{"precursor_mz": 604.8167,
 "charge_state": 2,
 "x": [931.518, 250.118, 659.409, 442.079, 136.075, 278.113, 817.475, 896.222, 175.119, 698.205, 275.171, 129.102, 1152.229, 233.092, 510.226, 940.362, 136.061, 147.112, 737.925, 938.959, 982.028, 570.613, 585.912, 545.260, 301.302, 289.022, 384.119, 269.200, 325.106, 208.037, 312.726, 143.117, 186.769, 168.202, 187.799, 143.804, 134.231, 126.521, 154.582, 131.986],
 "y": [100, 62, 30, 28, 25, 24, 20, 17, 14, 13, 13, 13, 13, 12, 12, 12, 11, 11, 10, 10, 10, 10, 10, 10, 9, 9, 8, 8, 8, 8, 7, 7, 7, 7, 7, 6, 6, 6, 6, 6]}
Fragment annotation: 129.102 = y1-H2O, 136.075 = Imm-Y, 147.112 = y1, 250.118 = a2, 275.171 = y2, 278.113 = b2, 659.409 = y6, 817.475 = y8, 931.518 = y9
Proposed peptide: NYNSAALSIQK
Probability correct: 0.99
Mods: none | Chemical formula: C52H85N15O18 | Monoisotopic mass: 1207.6197 Da | Precursor error: -0.7 ppm | Bond coverage: 5 of 10 | Precursor neutral mass: 1207.619 Da

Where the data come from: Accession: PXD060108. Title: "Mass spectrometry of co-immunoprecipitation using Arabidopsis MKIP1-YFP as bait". Sample origin: Arabidopsis thaliana. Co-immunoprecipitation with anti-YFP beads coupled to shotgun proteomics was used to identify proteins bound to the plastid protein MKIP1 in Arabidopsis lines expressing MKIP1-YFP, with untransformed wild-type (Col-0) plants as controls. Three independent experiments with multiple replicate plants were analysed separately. Experimental condition: strain: Col-0; extract: anti-YFP co-immunoprecipitate. Proteins were cut into peptides with trypsin. The peptides were measured on Q Exactive. Fragment peaks have been charge-reduced to 1+ wherever their charge could be determined.